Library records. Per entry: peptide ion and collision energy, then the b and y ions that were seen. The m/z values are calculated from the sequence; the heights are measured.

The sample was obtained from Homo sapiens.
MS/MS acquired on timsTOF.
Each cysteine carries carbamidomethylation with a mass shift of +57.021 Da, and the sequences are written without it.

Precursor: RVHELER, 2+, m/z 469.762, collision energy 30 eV
(782.416 66) <y6>
(764.405 100) <b6>
(683.347 61) <y5>
(635.362 25) <b5>
(546.288 85) <y4>
(522.278 83) <b4>
(417.246 6) <y3>
(393.236 63) <b3>
(256.177 91) <b2>

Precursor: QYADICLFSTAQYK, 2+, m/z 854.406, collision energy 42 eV
(1416.683 31) <y12>
(1345.646 26) <y11>
(1230.619 16) <y10>
(1117.535 70) <y9>
(957.504 74) <y8>
(864.392 35) <b7>
(844.420 52) <y7>
(751.308 57) <b6>
(697.352 77) <y6>
(610.320 57) <y5>
(591.277 78) <b5>
(509.272 73) <y4>
(478.193 100) <b4>
(438.235 86) <y3>
(363.166 34) <b3>
(310.176 64) <y2>
(292.129 35) <b2>

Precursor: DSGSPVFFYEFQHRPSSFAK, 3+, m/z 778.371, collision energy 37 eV
(1204.622 67) <y10>
(1037.513 72) <y17^2>
(993.997 32) <y16^2>
(929.495 82) <y8>
(822.402 100) <y13^2>
(748.868 79) <y12^2>
(667.336 52) <y11^2>

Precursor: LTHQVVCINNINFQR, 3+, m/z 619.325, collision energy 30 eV
(951.508 18) <b8>
(838.424 37) <b7>
(791.416 67) <y6>
(678.393 48) <b6>
(677.373 47) <y5>
(590.301 48) <b10^2>
(579.325 100) <b5>
(564.289 16) <y4>
(480.257 70) <b4>
(419.716 79) <b7^2>
(303.178 67) <y2>